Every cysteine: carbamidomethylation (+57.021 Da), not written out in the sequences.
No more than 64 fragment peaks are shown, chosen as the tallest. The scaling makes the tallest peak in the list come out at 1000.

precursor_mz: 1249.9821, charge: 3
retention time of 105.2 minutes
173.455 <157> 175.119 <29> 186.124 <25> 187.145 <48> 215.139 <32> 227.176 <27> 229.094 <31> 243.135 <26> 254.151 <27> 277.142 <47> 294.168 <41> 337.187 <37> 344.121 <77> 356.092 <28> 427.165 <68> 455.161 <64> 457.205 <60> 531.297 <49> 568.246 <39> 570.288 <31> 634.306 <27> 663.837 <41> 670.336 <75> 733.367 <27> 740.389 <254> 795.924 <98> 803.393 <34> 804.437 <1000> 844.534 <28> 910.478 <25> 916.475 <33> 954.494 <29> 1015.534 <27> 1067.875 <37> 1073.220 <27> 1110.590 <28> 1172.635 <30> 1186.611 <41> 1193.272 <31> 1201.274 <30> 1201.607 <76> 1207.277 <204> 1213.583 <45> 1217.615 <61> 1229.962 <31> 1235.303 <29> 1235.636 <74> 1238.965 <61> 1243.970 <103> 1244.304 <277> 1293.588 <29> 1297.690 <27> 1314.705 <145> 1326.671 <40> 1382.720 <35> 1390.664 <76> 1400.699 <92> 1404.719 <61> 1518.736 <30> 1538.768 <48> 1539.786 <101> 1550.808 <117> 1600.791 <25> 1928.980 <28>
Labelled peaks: 531.30 y5, 1314.71 y12, 804.44 y14^2+, 910.48 y16^2+, 1110.59 y20^2+, 1539.79 y29^2+, 670.34 b6, 1213.58 b12, 1326.67 b13, 663.84 b13^2+, 1928.98 b19, 1217.62 b23^2+, 1297.69 y12-NH3, 795.92 y14-NH3^2+, 1600.79 b30-NH3^2+, 254.15 a3, 1243.97 p-H2O^3+, 1244.30 p-NH3^3+, 187.15 internal TI-CO, 215.14 internal TI, 229.09 internal GGN, 294.17 internal HR
Interpretation: [Gln->pyro-Glu]-QLGMTRPAFGGNLMATIVSPDHRPQMATVRPGVMK
Est. probability: 60%
Other possibilities: other - 40%

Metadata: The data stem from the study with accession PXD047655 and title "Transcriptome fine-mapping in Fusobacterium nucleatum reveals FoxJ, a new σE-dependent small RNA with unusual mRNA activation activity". Sample source (organism): Fusobacterium nucleatum subsp. nucleatum ATCC 23726. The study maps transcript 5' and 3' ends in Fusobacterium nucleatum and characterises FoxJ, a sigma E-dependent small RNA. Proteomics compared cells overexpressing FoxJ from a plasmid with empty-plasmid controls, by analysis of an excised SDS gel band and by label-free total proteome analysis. Sample details: strain: ATCC 23726; material: cells; genome: NZ_CP028109.1. The digest was prepared with trypsin. Spectra from Orbitrap Fusion, fragmentation method HCD.